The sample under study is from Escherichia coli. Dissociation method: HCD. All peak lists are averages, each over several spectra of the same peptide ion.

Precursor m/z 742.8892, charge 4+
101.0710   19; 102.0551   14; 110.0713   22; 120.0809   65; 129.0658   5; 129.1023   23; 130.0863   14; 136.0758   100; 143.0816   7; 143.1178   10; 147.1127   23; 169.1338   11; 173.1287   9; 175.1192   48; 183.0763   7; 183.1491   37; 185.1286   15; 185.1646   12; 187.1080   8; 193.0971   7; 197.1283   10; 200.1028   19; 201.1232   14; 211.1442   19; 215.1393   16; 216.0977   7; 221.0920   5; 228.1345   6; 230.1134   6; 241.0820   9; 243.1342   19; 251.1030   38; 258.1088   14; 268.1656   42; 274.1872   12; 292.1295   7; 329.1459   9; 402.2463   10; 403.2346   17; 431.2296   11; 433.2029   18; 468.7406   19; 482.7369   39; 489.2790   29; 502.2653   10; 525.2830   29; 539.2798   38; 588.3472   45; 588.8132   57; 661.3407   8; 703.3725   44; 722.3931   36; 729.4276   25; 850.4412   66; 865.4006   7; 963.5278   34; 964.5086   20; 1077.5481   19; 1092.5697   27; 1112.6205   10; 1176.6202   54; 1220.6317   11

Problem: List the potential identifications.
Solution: TTLAHHGM(ox)VIVPIGYAAQELFDVSQVR
Confidence: 0.98

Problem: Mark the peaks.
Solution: 175.1192: y1, 274.1872: y2, 402.2463: y3, 489.2790: y4, 588.3472: y5, 703.3725: y6, 850.4412: y7, 963.5278: y8, 1092.5697: y9, 1220.6317: y10, 661.3407: b6, 865.4006: b8, 433.2029: b8²⁺, 482.7369: b9²⁺, 1077.5481: b10, 539.2798: b10²⁺, 1176.6202: b11, 588.8132: b11²⁺, 722.3931: b14²⁺, 1112.6205: b11-CH4SO, 143.0816: internal AA, 169.1338: internal VP-CO, 183.1491: internal PI-CO, 185.1286: internal LA, 187.1080: internal VS, 193.0971: internal GY-CO, 197.1283: internal VP, 200.1028: internal AQ, 211.1442: internal PI, 215.1393: internal TL, 216.0977: internal SQ, 221.0920: internal GY, 228.1345: internal QV, 230.1134: internal QE-CO, 243.1342: internal EL, 258.1088: internal QE, 268.1656: internal PIG, 292.1295: internal GYA, 329.1459: internal AQE, 431.2296: internal PIGY, 502.2653: internal PIGYA, 101.0710: Imm-Q, 102.0551: Imm-E, 110.0713: Imm-H, 120.0809: Imm-F, 136.0758: Imm-Y

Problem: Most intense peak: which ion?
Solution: The m/z 136.0758 peak is Imm-Y, meaning the immonium ion of tyrosine.

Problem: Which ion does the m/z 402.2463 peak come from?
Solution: That peak, m/z 402.2463, is y3: the last 3 residues (QVR), charge 1+.

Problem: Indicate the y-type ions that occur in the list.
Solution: y1, y2, y3, y4, y5, y6, y7, y8, y9 and y10.

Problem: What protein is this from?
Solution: NAD(P)H dehydrogenase (quinone) (wrbA, P0A8G6), residues 129 to 155.